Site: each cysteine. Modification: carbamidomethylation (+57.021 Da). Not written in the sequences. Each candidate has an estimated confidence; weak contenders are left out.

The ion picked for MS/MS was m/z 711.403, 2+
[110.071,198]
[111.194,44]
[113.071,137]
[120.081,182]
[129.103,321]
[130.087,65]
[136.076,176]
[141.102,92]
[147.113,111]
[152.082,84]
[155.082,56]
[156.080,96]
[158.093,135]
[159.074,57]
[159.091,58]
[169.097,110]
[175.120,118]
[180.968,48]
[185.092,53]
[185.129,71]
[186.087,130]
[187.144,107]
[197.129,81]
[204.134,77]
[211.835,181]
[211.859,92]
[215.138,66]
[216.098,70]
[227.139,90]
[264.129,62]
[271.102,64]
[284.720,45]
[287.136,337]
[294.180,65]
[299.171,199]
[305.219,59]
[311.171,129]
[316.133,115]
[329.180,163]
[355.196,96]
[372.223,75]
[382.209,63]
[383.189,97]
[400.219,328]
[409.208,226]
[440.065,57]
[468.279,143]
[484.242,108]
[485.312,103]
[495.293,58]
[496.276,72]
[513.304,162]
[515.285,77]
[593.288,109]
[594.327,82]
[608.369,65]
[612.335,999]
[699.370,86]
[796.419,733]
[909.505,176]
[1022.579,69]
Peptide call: LTNALLPSPPVDGK
Reliability: 99%
Could also be: none found
Share of listed intensity explained: 68%
Cleavages seen: 10 of 13
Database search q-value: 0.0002
Taxon: Cupriavidus necator
Order taken from the database: L1-T2, P10-D12
Identified fragments:
147.113  y_1
204.134  y_2
515.285  y_5
612.335  y_6
699.370  y_7
796.419  y_8
909.505  y_9
1022.579  y_10
215.138  b_2
329.180  b_3
400.219  b_4
513.304  b_5
129.103  y_1-18
130.087  y_1-17
594.327  y_6-18
197.129  b_2-18
311.171  b_3-18
382.209  b_4-18
383.189  b_4-17
495.293  b_5-18
496.276  b_5-17
608.369  b_6-18
187.144  a_2
372.223  a_4
158.093  NA-28 internal
185.092  PS internal
185.129  AL internal
186.087  NA internal
216.098  TN internal
287.136  TNA internal
294.180  PPV internal
299.171  NAL internal
409.208  PPVD internal
593.288  PSPPVD internal

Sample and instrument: The analysed material came from Cupriavidus necator H16. Recorded for this sample: strain: Re2058/pCB113 (derived from H16); material: promoter pull-down eluate from crude protein extract; medium: mineral salts medium with canola oil and urea; treatment: promoter DNA pull-down. Enzyme used for proteolysis: trypsin. Instrument of acquisition: Q Exactive HF. Fragment m/z values are singly charged equivalents where a charge could be assigned, and as recorded otherwise.